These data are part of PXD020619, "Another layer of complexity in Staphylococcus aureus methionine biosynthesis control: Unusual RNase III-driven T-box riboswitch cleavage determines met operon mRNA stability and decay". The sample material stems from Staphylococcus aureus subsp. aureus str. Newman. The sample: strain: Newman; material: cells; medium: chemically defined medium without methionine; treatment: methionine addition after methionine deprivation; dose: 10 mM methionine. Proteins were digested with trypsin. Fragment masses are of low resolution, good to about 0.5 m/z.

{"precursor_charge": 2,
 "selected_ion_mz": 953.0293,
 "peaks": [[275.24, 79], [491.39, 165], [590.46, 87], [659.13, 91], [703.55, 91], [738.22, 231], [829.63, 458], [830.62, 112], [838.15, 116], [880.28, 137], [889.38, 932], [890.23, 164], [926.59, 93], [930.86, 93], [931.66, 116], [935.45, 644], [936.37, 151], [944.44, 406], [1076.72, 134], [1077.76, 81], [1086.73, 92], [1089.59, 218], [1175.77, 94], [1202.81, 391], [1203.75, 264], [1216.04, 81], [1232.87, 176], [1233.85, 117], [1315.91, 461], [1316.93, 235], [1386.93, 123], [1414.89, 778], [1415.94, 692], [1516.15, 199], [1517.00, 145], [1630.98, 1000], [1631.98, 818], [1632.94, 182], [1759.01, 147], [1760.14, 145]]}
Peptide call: MVAELERPYILVTDKK [99%]
Modifications: none
Chemical formula: C86H145N21O25S
Share of listed intensity explained: 72%
Bonds covered: 11 of 15
Protein: Chaperonin GroEL (groEL, A6QIM7)
Taxon: Staphylococcus aureus
Observed mass: 1904.044 Da
Annotated peaks: [(275.24, "y2 +KK"), (491.39, "y4 +TD"), (590.46, "y5 +V"), (703.55, "y6 +L"), (1076.72, "y9 +PYI"), (1232.87, "y10 +R"), (738.22, "y12^2 +LE"), (838.15, "y14^2 +AE"), (829.63, "b7"), (926.59, "b8 +P"), (1089.59, "b9 +Y"), (1202.81, "b10 +I"), (1315.91, "b11 +L"), (1414.89, "b12 +V"), (1630.98, "b14 +TD"), (1759.01, "b15 +K"), (880.28, "b15^2"), (1386.93, "a12"), (944.44, "precursor-18^2"), (830.62, "b7+i"), (1077.76, "y9+i"), (1203.75, "b10+i"), (1233.85, "y10+i"), (1316.93, "b11+i"), (1415.94, "b12+i"), (1631.98, "b14+i"), (1760.14, "b15+i")]